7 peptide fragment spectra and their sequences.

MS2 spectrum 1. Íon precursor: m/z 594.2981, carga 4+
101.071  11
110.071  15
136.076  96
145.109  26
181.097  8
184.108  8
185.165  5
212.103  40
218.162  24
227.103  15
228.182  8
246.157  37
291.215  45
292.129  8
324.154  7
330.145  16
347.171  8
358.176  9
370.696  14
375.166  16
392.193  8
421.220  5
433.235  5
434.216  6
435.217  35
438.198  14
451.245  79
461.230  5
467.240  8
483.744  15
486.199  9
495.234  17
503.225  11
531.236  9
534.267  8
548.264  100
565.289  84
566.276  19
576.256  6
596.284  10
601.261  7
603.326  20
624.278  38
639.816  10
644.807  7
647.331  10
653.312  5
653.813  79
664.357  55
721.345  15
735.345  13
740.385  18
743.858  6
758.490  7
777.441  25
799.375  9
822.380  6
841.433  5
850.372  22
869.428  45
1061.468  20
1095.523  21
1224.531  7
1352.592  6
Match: (+144.10)-TPPYHEPEPNYQIVNC(+57.02)K(+144.10)
Match probability: 0.99
PTMs: an iTRAQ 4-plex tag on the N-terminus, carbamidomethylation on C16 and an iTRAQ 4-plex tag on K17 | Monoisotopic mass: 2373.1667 Da | Precursor mass error: -1.4 ppm | Explained intensity: 82% | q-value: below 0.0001 | Protein's organism: Mus musculus | Observed mass: 2373.163 Da
Ions assigned:
548.264	b8(2+)
136.076	immonium Y
565.289	y3
451.245	y2
653.813	b10(2+)
664.357	y4
291.215	y1
869.428	b6
212.103	internal-PN
624.278	internal-PPYHE
246.157	b1
435.217	b6(2+)
145.109	whole tag
777.441	y5
218.162	a1
1095.523	b8
603.326	b4
740.385	b5
495.234	internal-PPYH
375.166	internal-PNY
110.071	immonium H
227.103	internal-EP
483.744	b7(2+)
438.198	internal-PEPN
370.696	b5(2+)
735.345	b11(2+)
503.225	internal-PNYQ
101.071	immonium Q
647.331	y4-17
358.176	internal-PPY
799.375	b12(2+)
292.129	internal-YQ
184.108	internal-PN-28
324.154	internal-PEP
601.261	internal-PEPNY
644.807	b10-18(2+)
434.216	y2-17
841.433	a6
433.235	y2-18

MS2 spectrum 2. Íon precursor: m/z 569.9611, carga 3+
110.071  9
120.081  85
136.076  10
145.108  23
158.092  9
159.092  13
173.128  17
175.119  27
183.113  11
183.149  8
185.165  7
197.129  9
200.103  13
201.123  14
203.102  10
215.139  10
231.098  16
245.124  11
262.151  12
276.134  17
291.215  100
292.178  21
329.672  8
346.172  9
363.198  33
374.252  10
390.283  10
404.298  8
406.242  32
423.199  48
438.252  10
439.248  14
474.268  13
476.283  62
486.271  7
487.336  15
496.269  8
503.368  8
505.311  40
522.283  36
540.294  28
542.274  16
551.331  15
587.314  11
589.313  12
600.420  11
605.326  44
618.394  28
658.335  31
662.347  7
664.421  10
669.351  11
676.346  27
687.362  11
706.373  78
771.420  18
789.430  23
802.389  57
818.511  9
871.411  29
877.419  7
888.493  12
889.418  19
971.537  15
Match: (+144.10)-FFTFDSLTELTSR
Match probability: 0.99
PTMs: an iTRAQ 4-plex tag on the N-terminus | Monoisotopic mass: 1706.8637 Da | Precursor mass error: -1.3 ppm | Explained intensity: 53% | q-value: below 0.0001 | Protein's organism: Mus musculus | Observed mass: 1706.861 Da
Ions assigned:
120.081	immonium F
706.373	y6
476.283	y4
802.389	b5
605.326	y5
522.283	b3-18
363.198	y3
871.411	b6-18
540.294	b3
175.119	y1
145.108	whole tag
292.178	b1
889.418	b6
173.128	internal-SL-28
231.098	internal-TE
201.123	internal-SL
439.248	b2
262.151	y2
687.362	b4
183.113	internal-SL-18
669.351	b4-18
587.314	y5-18
245.124	y2-17
203.102	internal-TE-28
215.139	internal-LT
346.172	y3-17
197.129	internal-LT-18
158.092	y1-17

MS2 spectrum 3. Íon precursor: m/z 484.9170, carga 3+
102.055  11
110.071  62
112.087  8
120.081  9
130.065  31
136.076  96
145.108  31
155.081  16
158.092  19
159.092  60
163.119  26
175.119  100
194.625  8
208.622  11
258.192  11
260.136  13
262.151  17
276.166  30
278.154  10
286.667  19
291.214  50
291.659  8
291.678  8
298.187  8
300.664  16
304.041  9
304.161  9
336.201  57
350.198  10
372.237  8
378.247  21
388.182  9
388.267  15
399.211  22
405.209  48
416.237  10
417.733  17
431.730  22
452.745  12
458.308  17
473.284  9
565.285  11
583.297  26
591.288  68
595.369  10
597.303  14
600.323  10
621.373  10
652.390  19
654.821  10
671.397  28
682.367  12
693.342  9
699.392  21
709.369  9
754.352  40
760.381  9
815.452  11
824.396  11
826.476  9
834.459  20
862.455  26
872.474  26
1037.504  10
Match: (+144.10)-DRPSVYWTER
Match probability: 0.99
PTMs: an iTRAQ 4-plex tag on the N-terminus | Monoisotopic mass: 1451.7279 Da | Precursor mass error: +0.9 ppm | Explained intensity: 56% | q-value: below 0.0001 | Protein's organism: Mus musculus | Observed mass: 1451.729 Da
Ions assigned:
175.119	y1
136.076	immonium Y
591.288	y4
159.092	immonium W
405.209	y3
754.352	y5
145.108	whole tag
671.397	a5
583.297	b4-17
862.455	b6
431.730	b6(2+)
399.211	b2-17
699.392	b5
834.459	a6
158.092	y1-17
300.664	b4(2+)
597.303	y9(2+)
260.136	b1
682.367	b5-17
208.622	b2(2+)
102.055	immonium E
1037.504	y8
600.323	b4
350.198	b5(2+)
416.237	b2
304.161	y2
388.182	y3-17
112.087	immonium R-17
291.659	b4-18(2+)

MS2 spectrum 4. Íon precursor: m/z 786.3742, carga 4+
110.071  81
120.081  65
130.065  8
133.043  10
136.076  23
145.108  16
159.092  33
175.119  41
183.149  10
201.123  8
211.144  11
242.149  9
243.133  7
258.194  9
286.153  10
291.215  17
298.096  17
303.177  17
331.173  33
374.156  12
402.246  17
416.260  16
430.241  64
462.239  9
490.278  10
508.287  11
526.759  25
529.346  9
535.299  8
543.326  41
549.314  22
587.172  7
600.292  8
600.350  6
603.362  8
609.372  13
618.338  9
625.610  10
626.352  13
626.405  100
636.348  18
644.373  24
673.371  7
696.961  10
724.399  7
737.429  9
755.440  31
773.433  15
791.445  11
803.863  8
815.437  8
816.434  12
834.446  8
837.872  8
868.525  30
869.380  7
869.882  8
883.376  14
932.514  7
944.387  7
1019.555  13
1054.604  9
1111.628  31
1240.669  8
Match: (+144.10)-GEVLTFLDC(+57.02)HC(+57.02)EC(+57.02)HEGWLEPLLQR
Match probability: 0.99
PTMs: an iTRAQ 4-plex tag on the N-terminus, carbamidomethylation on C9, carbamidomethylation on C11 and carbamidomethylation on C13 | Monoisotopic mass: 3141.4592 Da | Precursor mass error: +2.7 ppm | Explained intensity: 63% | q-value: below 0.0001 | Protein's organism: Mus musculus | Observed mass: 3141.468 Da
Ions assigned:
110.071	immonium H
120.081	immonium F
430.241	b3
543.326	b4
175.119	y1
159.092	immonium W
331.173	b2
755.440	y6
1111.628	y9
868.525	y7
644.373	b5
402.246	a3
298.096	internal-C(+57.02)H
303.177	y2
145.108	whole tag
416.260	y3
773.433	b6-18
883.376	b13(2+)
609.372	y5-17
1019.555	b8
791.445	b6
211.144	internal-PL
696.961	b16(3+)
286.153	y2-17
183.149	internal-PL-28
133.043	immonium C(cam)
242.149	internal-LQ
529.346	y4
737.429	y6-18
1054.604	y8
1240.669	y10
243.133	internal-LE
587.172	internal-C(+57.02)HC(+57.02)E

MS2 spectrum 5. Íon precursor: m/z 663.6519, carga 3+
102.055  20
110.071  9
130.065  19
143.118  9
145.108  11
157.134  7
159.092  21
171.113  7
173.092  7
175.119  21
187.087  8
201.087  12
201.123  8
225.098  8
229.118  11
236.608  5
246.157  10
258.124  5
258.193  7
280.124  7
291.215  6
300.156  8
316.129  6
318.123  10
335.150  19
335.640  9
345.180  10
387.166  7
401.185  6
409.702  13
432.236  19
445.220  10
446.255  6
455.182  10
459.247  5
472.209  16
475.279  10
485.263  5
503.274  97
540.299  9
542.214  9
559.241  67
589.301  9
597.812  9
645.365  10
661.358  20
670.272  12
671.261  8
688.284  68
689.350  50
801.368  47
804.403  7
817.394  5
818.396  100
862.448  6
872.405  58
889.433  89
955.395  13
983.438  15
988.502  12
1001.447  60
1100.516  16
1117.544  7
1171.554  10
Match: (+144.10)-TWAWEAVEALESHC(+57.02)R
Match probability: 0.99
PTMs: an iTRAQ 4-plex tag on the N-terminus and carbamidomethylation on C14 | Monoisotopic mass: 1987.9332 Da | Precursor mass error: +0.3 ppm | Explained intensity: 87% | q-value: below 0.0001 | Observed mass: 1987.934 Da
Ions assigned:
818.396	b5
503.274	b3
889.433	b6
688.284	y5
559.241	y4
1001.447	y8
872.405	y7
689.350	b4
801.368	y6
159.092	immonium W
175.119	y1
102.055	immonium E
661.358	a4
432.236	b2
335.150	y2
472.209	y3
1100.516	y9
983.438	y8-18
201.087	internal-EA
670.272	y5-18
988.502	b7
145.108	whole tag
229.118	internal-VE
246.157	b1
318.123	y2-17
455.182	y3-17
475.279	a3
1171.554	y10
110.071	immonium H
542.214	y4-17
143.118	internal-AV-28
335.640	y5-18(2+)
225.098	internal-SH
671.261	y5-17
201.123	internal-VE-28
300.156	internal-EAV
1117.544	b8
280.124	y4(2+)
387.166	internal-AWE
171.113	internal-AV
173.092	internal-EA-28
316.129	internal-WE
401.185	y6(2+)
485.263	b3-18
258.124	internal-WA
236.608	y3(2+)

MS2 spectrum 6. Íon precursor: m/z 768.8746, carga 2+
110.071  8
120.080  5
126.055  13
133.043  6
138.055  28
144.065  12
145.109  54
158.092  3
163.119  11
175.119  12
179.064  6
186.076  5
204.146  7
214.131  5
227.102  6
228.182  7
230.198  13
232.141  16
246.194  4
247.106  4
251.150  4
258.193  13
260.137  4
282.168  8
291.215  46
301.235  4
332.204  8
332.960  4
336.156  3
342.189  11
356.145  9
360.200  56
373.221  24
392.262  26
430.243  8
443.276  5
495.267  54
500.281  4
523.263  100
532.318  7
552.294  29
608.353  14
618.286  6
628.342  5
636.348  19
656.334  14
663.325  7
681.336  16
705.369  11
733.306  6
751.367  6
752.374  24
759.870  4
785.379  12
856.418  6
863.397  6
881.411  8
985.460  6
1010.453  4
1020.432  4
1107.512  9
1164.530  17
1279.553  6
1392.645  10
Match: (+144.10)-LDGPEEAEC(+57.02)TK(+144.10)
Match probability: 0.99
PTMs: an iTRAQ 4-plex tag on the N-terminus, carbamidomethylation on C9 and an iTRAQ 4-plex tag on K11 | Monoisotopic mass: 1535.7381 Da | Precursor mass error: -2.3 ppm | Explained intensity: 43% | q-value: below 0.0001 | Observed mass: 1535.735 Da
Ions assigned:
145.109	whole tag
291.215	y1
552.294	y3
392.262	y2
373.221	b2
752.374	y5
1164.530	y9
681.336	y4
656.334	b5
230.198	a1
258.193	b1
785.379	b6
356.145	internal-PEE
1107.512	y8
881.411	y6
430.243	b3
663.325	y4-18
985.460	b8
133.043	immonium C(cam)
856.418	b7
863.397	y6-18
1279.553	y10
628.342	a5
759.870	prec-18(2+)
1010.453	y7

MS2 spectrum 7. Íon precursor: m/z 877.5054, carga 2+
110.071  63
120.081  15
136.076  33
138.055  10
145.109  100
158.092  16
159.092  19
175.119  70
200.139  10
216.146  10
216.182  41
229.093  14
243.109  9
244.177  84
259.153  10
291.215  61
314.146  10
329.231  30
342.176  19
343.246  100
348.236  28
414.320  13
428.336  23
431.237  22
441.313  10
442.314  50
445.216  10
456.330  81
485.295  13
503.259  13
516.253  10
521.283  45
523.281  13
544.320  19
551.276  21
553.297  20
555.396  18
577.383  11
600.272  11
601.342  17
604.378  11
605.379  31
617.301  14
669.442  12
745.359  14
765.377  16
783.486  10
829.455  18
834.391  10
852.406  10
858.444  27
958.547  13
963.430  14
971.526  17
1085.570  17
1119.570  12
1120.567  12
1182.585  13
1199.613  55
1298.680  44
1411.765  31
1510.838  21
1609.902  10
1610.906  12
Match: (+144.10)-VVLVNNILQNAQER
Match probability: 0.99
PTMs: an iTRAQ 4-plex tag on the N-terminus | Monoisotopic mass: 1752.9968 Da | Precursor mass error: -0.3 ppm | Explained intensity: 55% | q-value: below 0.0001 | Protein's organism: Mus musculus | Observed mass: 1752.996 Da
Ions assigned:
343.246	b2
145.109	whole tag
244.177	b1
456.330	b3
175.119	y1
1199.613	y10
1298.680	y11
216.182	a1
1411.765	y12
858.444	y7
428.336	a3
1510.838	y13
342.176	internal-NNI
555.396	b4
1085.570	y9
971.526	y8
158.092	y1-17
617.301	y5
745.359	y6
229.093	internal-NN
1182.585	y10-17
503.259	y4
669.442	b5
600.272	y5-17
314.146	internal-QNA
783.486	b6
243.109	internal-QN

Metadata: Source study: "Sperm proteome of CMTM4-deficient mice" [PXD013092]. The sample under study is from Mus musculus. Recorded for this sample: material: sperm; itraq mix: Cmtm4 knockout and wild type. The enzyme used for digestion was trypsin. Instrument of acquisition: Q Exactive.